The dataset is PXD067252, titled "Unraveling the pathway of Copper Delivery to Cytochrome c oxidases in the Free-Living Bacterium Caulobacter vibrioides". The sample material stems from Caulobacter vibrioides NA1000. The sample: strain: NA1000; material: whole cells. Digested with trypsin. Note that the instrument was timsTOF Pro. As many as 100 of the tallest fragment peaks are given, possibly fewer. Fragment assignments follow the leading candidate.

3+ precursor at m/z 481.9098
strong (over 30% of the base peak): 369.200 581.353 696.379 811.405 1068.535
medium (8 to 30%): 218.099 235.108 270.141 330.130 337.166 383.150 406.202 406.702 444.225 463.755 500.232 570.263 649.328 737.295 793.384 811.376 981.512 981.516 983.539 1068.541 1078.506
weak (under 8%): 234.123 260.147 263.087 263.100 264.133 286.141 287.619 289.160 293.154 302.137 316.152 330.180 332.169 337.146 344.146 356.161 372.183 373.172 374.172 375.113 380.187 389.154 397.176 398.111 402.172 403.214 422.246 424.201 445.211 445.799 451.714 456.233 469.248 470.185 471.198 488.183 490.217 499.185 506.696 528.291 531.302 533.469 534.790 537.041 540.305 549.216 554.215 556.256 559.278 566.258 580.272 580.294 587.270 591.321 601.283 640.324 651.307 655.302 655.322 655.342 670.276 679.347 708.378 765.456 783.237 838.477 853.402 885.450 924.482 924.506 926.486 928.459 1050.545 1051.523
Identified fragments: 235.108 = a2, 263.100 = b2, 286.141 = GLD internal, 316.152 = DIS internal, 330.130 = DDV internal, 344.146 = LDD internal, 369.200 = y3, 373.172 = DISG internal, 406.202 = y7²⁺, 406.702 = y7²⁺ 13C, 445.211 = b4-H2O, 581.353 = y5, 591.321 = y11²⁺, 640.324 = y12-NH3²⁺, 679.347 = y6-NH3, 696.379 = y6, 793.384 = y7-H2O, 811.405 = y7, 924.482 = y8, 981.512 = y9, 1050.545 = y10-H2O, 1051.523 = y10-NH3, 1068.541 = y10
Putative peptide: FDISGLDDVIHGR (0.99)
PTMs: none; Molecular formula: C63H98N18O21; Calculated monoisotopic mass: 1442.7154 Da; Explained intensity: 46%; Cleavages seen: 8 of 12; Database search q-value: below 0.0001; Source protein: MarR/EmrR family transcriptional regulator (CCNA_02289, A0A0H3CBP9); Precursor neutral mass: 1442.708 Da